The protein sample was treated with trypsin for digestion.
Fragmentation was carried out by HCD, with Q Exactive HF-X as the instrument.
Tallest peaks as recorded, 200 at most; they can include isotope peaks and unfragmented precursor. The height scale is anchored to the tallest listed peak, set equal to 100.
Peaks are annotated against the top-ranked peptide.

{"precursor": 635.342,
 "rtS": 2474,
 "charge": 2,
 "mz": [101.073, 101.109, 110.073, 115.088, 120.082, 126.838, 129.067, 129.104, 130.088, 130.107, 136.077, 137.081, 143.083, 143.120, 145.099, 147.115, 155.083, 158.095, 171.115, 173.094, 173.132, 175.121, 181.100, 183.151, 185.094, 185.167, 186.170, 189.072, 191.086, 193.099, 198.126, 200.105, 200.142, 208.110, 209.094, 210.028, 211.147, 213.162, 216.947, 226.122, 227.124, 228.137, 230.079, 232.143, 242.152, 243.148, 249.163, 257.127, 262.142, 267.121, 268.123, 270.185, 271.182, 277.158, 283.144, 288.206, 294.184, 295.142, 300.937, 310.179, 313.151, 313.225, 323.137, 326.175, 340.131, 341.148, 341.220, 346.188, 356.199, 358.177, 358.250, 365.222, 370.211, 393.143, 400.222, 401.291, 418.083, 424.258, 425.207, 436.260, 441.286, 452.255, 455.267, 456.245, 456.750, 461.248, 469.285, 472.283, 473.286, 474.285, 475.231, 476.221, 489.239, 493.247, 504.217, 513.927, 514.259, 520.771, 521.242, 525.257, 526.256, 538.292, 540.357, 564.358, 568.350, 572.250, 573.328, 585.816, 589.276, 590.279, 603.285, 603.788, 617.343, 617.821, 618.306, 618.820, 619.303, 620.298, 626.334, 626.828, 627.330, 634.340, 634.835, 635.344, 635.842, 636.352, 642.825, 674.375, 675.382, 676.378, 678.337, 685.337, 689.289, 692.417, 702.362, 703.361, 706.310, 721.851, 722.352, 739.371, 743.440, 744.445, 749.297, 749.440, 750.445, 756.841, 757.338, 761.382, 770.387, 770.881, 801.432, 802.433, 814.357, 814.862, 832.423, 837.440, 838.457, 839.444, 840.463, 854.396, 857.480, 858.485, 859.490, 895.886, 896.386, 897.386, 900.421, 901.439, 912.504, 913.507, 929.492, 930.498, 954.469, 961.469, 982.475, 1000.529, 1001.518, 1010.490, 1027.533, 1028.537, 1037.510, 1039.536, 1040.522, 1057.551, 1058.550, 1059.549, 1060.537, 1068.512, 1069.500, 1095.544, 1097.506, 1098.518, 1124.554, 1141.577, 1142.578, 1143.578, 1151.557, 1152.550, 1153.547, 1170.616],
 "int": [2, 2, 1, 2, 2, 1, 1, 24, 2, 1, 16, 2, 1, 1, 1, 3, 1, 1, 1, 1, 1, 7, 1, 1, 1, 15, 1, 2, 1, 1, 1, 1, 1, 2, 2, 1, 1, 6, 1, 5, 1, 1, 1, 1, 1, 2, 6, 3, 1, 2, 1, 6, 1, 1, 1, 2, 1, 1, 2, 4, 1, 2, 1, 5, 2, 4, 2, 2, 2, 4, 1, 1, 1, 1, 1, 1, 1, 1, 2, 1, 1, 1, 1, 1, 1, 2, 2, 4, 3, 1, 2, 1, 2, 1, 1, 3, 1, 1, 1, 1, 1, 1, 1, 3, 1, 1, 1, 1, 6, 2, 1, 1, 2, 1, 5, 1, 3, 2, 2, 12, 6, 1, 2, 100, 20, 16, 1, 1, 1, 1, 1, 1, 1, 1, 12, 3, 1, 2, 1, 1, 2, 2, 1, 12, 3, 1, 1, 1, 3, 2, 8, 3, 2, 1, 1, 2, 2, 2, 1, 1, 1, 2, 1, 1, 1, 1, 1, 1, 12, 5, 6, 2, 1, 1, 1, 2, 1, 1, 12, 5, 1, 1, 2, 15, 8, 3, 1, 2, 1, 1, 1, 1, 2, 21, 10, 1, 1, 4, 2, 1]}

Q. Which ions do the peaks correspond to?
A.
| m/z | ion |
|---|---|
| 175.121 | y1 +R |
| 288.206 | y2 +L |
| 401.291 | y3 +L |
| 564.358 | y4 +Y |
| 692.417 | y5 +Q |
| 749.440 | y6 +G |
| 912.504 | y7 +Y |
| 1027.533 | y8 +D |
| 1141.577 | y9 +N |
| 243.148 | b2 +KN |
| 358.177 | b3 +D |
| 521.242 | b4 +Y |
| 982.475 | b8 |
| 158.095 | y1-17 |
| 271.182 | y2-17 |
| 1124.554 | y9-17 |
| 226.122 | b2-17 |
| 341.148 | b3-17 |
| 504.217 | b4-17 |
| 101.109 | a1 |
| 493.247 | a4 |
| 626.334 | precursor-18^2 |
| 626.828 | precursor-17^2 |
| 635.344 | precursor^2 |
| 393.143 | int(NDY) |
| 101.073 | immonium Q |
| 136.077 | immonium Y |
| 137.081 | immonium Y+i |
| 227.124 | b2-17+i |
| 627.330 | precursor-17^2+i |
| 635.842 | precursor^2+i |
| 750.445 | y6+i |
| 913.507 | y7+i |
| 1028.537 | y8+i |
| 1142.578 | y9+i |
| 1143.578 | y9+2i |

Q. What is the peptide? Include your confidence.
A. {"KNDYGQYLLR": "confident, 99%"}
Another precursor seems to contribute: VLGAQVLNENGR, charge 2, m/z 635.36; its peaks: b2 213.162, y2 232.143, b3 270.185, b4 341.220, y3 346.188, b5 469.285, y4 475.231, b6 568.350, y5 589.276, y6 702.362, y7 801.432, y8 929.492, y9 1000.529, y10 1057.551